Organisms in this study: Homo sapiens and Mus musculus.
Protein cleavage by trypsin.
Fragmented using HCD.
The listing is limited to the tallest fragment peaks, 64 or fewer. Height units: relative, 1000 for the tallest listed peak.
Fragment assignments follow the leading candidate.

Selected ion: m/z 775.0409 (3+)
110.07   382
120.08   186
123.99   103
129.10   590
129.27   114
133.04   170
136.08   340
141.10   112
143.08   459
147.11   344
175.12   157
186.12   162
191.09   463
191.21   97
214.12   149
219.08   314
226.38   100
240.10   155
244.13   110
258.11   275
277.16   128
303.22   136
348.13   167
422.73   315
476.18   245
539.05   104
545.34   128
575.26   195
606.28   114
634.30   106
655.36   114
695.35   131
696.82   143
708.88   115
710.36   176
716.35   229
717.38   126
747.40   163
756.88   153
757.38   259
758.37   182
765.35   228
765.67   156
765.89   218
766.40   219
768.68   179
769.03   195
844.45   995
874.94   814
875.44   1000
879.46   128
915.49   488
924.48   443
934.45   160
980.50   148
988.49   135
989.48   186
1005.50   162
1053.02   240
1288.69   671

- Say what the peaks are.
  147.11: y1+ +K
303.22: y2+ +R
545.34: y4+ +LE
747.40: y6+ +SD
844.45: y7+ +P
422.73: y7++
915.49: y8+ +A
1288.69: y11+ +PYI
708.88: y12++ +K
766.40: y13++ +D
874.94: y16++ +CGG
924.48: y17++ +V
988.49: y18++ +Q
1053.02: y19++ +E
219.08: b2+ +SM
348.13: b3+ +E
476.18: b4+ +Q
575.26: b5+ +V
129.10: y1-H2O+
191.09: a2+
769.03: precursor-H2O+++
240.10: internal EQ-H2O
244.13: internal DK
258.11: internal EQ
277.16: internal YI
136.08: immonium Y
875.44: y16++ 13C

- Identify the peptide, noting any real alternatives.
  SMEQVCGGDKPYIAPSDLERK, 0.99

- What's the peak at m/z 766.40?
  m/z: 766.40 | Ion: y13++ | Description: the last 13 residues (DKPYIAPSDLERK), charge 2+